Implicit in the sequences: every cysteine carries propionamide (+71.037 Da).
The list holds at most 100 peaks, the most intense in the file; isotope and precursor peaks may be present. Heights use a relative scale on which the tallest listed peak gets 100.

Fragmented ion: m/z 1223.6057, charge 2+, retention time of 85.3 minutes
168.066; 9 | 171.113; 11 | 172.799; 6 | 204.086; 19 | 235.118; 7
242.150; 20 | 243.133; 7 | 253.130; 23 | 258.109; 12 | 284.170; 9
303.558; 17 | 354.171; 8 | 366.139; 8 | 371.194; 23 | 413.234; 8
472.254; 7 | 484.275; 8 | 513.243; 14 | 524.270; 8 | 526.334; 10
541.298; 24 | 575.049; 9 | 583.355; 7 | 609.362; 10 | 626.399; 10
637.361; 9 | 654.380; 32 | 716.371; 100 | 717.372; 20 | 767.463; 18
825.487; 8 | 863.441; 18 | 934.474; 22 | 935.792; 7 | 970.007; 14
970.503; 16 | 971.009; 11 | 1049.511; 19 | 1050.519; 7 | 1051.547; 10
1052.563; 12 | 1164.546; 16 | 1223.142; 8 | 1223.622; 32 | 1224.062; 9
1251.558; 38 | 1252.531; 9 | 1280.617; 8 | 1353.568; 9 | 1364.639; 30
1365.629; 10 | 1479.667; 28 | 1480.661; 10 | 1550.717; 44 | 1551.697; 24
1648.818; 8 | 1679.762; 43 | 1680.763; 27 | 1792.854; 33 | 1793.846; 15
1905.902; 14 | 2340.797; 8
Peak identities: 284.170 y_2 +HK | 472.254 y_4 +ST | 716.371 y_6 +PF | 863.441 y_7 +F | 934.474 y_8 +A | 1049.511 y_9 +D | 1164.546 y_10 +D | 1251.558 y_11 +S | 1364.639 y_12 +L | 1479.667 y_13 +D | 1550.717 y_14 +A | 1679.762 y_15 +E | 1792.854 y_16 +L | 1905.902 y_17 +L | 171.113 b_2 +AV | 541.298 b_5 +LQE | 654.380 b_6 +L | 767.463 b_7 +L | 524.270 b_5-NH3 | 637.361 b_6-NH3 | 242.150 internal LQ | 243.133 internal EL | 258.109 internal QE | 371.194 internal LQE | 484.275 internal LQEL | 717.372 y_6 isotope | 1050.519 y_9 isotope | 1480.661 y_13 isotope | 1680.763 y_15 isotope | 1793.846 y_16 isotope
Candidate: AVLQELLEADLSDDAFPFSTHK
Confidence: very strong, 99%
Calculated monoisotopic mass: 2445.2064 Da | Explained intensity: 65% | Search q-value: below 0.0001 | Protein match: Sarcosine dehydrogenase (SARDH, E1BB28)

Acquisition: Taxonomy: Bos taurus. Sample details: strain: German Holstein; material: kidney cortex and medulla; medium: total mixed ration, 15% crude protein. The protein sample was treated with trypsin for digestion. The experiment used Q Exactive HF as its mass spectrometer.